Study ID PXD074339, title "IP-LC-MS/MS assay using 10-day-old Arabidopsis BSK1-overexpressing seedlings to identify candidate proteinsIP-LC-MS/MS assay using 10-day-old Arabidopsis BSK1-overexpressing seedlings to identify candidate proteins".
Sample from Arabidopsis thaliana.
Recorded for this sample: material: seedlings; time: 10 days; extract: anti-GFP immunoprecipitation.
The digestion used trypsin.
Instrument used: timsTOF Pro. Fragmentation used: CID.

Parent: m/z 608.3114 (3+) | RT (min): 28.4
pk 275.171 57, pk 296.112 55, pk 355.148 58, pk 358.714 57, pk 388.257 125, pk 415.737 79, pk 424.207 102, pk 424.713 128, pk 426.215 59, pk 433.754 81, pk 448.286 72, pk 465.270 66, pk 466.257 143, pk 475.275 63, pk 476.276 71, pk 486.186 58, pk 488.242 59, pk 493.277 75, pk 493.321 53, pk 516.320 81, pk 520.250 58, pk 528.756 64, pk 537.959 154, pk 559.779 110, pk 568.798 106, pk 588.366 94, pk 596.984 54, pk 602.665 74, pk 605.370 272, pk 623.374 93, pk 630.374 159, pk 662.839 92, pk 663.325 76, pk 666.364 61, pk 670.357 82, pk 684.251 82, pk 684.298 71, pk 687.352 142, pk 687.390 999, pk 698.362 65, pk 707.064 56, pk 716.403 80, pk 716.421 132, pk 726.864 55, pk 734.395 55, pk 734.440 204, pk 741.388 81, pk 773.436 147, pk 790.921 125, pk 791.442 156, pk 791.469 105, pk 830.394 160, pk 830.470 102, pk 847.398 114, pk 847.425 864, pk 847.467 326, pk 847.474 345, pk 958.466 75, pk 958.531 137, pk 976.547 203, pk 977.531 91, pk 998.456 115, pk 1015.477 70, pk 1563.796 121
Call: EILHIQGGQC[Carbamidomethyl]GNQIGAK (secure)
Modifications: carbamidomethylation on C10 | Formula: C76H127N25O25S | Theoretical neutral mass: 1821.9156 Da | Bonds covered: 8 of 16
Matched peaks:
pk 275.171 57 y3, pk 296.112 55 unassigned, pk 355.148 58 unassigned, pk 358.714 57 b6-H2O²⁺, pk 388.257 125 y4, pk 415.737 79 b8-H2O²⁺, pk 424.207 102 y8²⁺, pk 424.713 128 unassigned, pk 426.215 59 unassigned, pk 433.754 81 unassigned, pk 448.286 72 unassigned, pk 465.270 66 unassigned, pk 466.257 143 unassigned, pk 475.275 63 b4-H2O, pk 476.276 71 unassigned, pk 486.186 58 unassigned, pk 488.242 59 y9²⁺, pk 493.277 75 b4, pk 493.321 53 unassigned, pk 516.320 81 y5, pk 520.250 58 unassigned, pk 528.756 64 unassigned, pk 537.959 154 unassigned, pk 559.779 110 b10-H2O²⁺, pk 568.798 106 unassigned, pk 588.366 94 unassigned, pk 596.984 54 unassigned, pk 602.665 74 unassigned, pk 605.370 272 unassigned, pk 623.374 93 unassigned, pk 630.374 159 unassigned, pk 662.839 92 unassigned, pk 663.325 76 unassigned, pk 666.364 61 unassigned, pk 670.357 82 y7-NH3, pk 684.251 82 unassigned, pk 684.298 71 unassigned, pk 687.352 142 unassigned, pk 687.390 999 y7, pk 698.362 65 unassigned, pk 707.064 56 unassigned, pk 716.403 80 b6-H2O, pk 716.421 132 unassigned, pk 726.864 55 unassigned, pk 734.395 55 unassigned, pk 734.440 204 unassigned, pk 741.388 81 unassigned, pk 773.436 147 b7-H2O, pk 790.921 125 unassigned, pk 791.442 156 b7, pk 791.469 105 unassigned, pk 830.394 160 y8-NH3, pk 830.470 102 unassigned, pk 847.398 114 y8, pk 847.425 864 unassigned, pk 847.467 326 unassigned, pk 847.474 345 unassigned, pk 958.466 75 unassigned, pk 958.531 137 unassigned, pk 976.547 203 unassigned, pk 977.531 91 unassigned, pk 998.456 115 unassigned, pk 1015.477 70 y10-NH3, pk 1563.796 121 y15-NH3